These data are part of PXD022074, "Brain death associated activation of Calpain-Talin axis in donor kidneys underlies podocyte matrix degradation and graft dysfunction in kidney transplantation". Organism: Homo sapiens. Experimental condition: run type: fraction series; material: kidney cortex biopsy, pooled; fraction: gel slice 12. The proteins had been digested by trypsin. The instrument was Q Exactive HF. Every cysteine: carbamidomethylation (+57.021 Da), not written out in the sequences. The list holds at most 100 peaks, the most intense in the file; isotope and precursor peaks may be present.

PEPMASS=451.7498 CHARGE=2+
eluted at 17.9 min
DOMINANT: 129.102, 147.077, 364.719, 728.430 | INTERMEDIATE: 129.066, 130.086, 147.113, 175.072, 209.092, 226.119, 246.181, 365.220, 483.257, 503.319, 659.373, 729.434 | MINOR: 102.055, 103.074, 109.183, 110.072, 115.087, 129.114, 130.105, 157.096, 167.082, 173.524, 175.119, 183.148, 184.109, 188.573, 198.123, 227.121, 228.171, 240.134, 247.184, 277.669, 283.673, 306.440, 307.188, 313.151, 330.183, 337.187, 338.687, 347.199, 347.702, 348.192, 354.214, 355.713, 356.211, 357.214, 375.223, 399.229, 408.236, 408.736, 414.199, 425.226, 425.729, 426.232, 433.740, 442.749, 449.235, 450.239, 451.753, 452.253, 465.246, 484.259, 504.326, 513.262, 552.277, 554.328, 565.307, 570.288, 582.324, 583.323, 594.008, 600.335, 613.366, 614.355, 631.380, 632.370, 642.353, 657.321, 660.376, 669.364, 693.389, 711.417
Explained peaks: 147.113 -> y1 +K, 246.181 -> y2 +V, 375.223 -> y3 +E, 503.319 -> y4 +K, 631.380 -> y5 +Q, 728.430 -> y6 +P, 364.719 -> y6 2+, 408.236 -> y7 2+ +S, 175.072 -> b2 +SS, 657.321 -> b6, 129.102 -> y1-H2O, 130.086 -> y1-NH3, 228.171 -> y2-H2O, 357.214 -> y3-H2O, 613.366 -> y5-H2O, 614.355 -> y5-NH3, 307.188 -> y5-H2O 2+, 355.713 -> y6-H2O 2+, 399.229 -> y7-H2O 2+, 147.077 -> a2, 442.749 -> p-H2O 2+, 451.753 -> p 2+, 198.123 -> internal PQ-CO, 226.119 -> internal PQ, 313.151 -> internal SPQ, 354.214 -> internal PQK, 483.257 -> internal PQKE, 582.324 -> internal PQKEV, 102.055 -> E immonium, 130.105 -> y1-H2O 13C, 227.121 -> internal PQ 13C, 247.184 -> y2 13C, 365.220 -> y6 2+ 13C, 408.736 -> y7 2+ 13C, 452.253 -> p 2+ 13C, 484.259 -> internal PQKE 13C, 504.326 -> y4 13C, 583.323 -> internal PQKEV 13C, 729.434 -> y6 13C
Peptide: SSPQKEVK [confident]
Modifications: none
Calculated mass: 901.4869 Da
Precursor error: -2.0 ppm
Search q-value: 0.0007
Protein: Ubiquitin carboxyl-terminal hydrolase 14 (USP14, P54578)
Order not shown by the fragments: none